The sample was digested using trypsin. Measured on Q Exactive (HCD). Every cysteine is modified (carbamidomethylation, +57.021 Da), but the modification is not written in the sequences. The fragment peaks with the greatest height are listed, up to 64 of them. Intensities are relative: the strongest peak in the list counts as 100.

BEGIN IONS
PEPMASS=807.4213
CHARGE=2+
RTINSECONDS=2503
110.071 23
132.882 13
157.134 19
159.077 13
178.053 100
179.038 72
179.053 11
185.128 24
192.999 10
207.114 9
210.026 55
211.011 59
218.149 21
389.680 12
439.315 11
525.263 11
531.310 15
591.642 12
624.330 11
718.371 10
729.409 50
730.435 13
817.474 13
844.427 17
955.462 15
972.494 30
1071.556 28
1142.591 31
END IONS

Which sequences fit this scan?
ALGTEAVQDPTAIEAK
Certainty: very strong, 99%
Alternative assignments: none in contention

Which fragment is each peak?
y2 at 218.15 | y5 at 531.31 | y7 at 729.41 | y8 at 844.43 | y9 at 972.49 | y10 at 1071.56 | y11 at 1142.59 | b2 at 185.13 | y9-NH3 at 955.46 | b6-H2O at 525.26 | b7-H2O at 624.33 | a2 at 157.13

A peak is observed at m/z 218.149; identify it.
The ion y2 accounts for m/z 218.149: the last 2 residues (AK), charge 1+.

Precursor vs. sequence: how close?
Theoretical m/z = 807.4227, thus error = -1.7 ppm.

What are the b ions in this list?
b2.

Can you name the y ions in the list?
y2, y5, y7, y8, y9, y10 and y11.